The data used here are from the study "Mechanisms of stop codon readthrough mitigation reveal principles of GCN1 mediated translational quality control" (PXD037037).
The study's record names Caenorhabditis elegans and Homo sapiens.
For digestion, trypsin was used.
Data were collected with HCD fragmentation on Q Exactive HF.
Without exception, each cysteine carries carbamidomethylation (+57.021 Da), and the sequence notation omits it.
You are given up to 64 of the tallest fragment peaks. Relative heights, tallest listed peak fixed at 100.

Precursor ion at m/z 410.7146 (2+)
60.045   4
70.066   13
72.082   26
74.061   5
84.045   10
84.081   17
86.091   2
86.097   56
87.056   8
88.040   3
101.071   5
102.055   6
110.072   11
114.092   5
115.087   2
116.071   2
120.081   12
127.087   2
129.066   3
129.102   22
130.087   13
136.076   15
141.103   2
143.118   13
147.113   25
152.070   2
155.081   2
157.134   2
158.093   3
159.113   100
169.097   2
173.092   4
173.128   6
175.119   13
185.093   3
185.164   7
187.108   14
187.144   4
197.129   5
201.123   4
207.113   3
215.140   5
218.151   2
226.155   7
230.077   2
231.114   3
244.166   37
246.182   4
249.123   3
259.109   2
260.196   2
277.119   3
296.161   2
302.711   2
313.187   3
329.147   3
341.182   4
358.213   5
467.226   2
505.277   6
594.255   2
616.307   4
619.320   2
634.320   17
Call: SVEFNPK - 99%
PTMs: none; Share of listed intensity explained: 62%; Protein: PAN domain protein (noah-2, Q9XUE5); Measured neutral mass: 819.415 Da
Ion assignments: a_1+ 60.045; Imm-P 70.066; Imm-V 72.082; Imm-E-H2O 84.045; Imm-K-NH3 84.081; Imm-N 87.056; Imm-E 102.055; Imm-F 120.081; y_1-H2O+ 129.102; y_1-NH3+ 130.087; y_1+ 147.113; a_2+ 159.113; b_2-H2O+ 169.097; b_2+ 187.108; y_2-H2O+ 226.155; y_2+ 244.166; internal EF-CO 249.123; internal EF-H2O 259.109; internal EF 277.119; y_3-NH3+ 341.182; y_3+ 358.213; y_4+ 505.277; y_5-H2O+ 616.307; y_5+ 634.320